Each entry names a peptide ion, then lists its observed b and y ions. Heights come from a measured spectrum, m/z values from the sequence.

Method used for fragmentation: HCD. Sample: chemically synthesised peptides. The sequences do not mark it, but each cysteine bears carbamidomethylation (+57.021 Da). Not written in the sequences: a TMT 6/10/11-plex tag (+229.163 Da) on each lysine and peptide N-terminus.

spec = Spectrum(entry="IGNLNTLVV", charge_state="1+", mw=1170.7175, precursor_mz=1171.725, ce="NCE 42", peaks=[(217.155, 100, "y2"), (343.254, 4700, "b1"), (400.276, 5000, "b2"), (514.319, 10000, "b3"), (627.403, 2300, "b4"), (741.446, 5400, "b5"), (842.493, 1500, "b6"), (955.577, 200, "b7")])

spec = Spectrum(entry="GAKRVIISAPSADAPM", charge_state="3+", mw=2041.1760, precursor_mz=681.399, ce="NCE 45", peaks=[(150.058, 400, "y1"), (247.111, 10000, "y2"), (287.192, 300, "b1"), (318.148, 200, "y3"), (358.229, 100, "b2"), (436.298, 900, "b4^2+"), (485.832, 600, "b5^2+"), (542.374, 900, "b6^2+"), (598.916, 700, "b7^2+"), (642.432, 2000, "b8^2+"), (677.950, 1300, "b9^2+"), (715.487, 200, "b3"), (726.477, 300, "b10^2+"), (769.993, 500, "b11^2+"), (805.511, 200, "b12^2+"), (863.025, 1100, "b13^2+"), (1083.740, 100, "b6"), (1354.893, 200, "b9")])

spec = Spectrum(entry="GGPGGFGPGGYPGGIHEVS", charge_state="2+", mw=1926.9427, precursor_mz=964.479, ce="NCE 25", peaks=[(287.192, 200, "b1"), (344.213, 400, "b2"), (471.220, 3501, "y4"), (498.287, 200, "b4"), (555.309, 300, "b5"), (584.304, 200, "y5"), (641.325, 300, "y6"), (698.347, 200, "y7"), (702.377, 900, "b6"), (759.399, 800, "b7"), (795.400, 3899, "y8"), (797.902, 4700, "b16^2+"), (862.423, 9800, "b17^2+"), (911.957, 10000, "b18^2+"), (913.473, 200, "b9"), (958.463, 200, "y9"), (970.494, 500, "b10"), (1015.484, 100, "y10"), (1133.558, 2300, "b11"), (1169.559, 200, "y12"), (1226.580, 200, "y13"), (1287.632, 100, "b13"), (1344.653, 100, "b14"), (1457.737, 400, "b15")])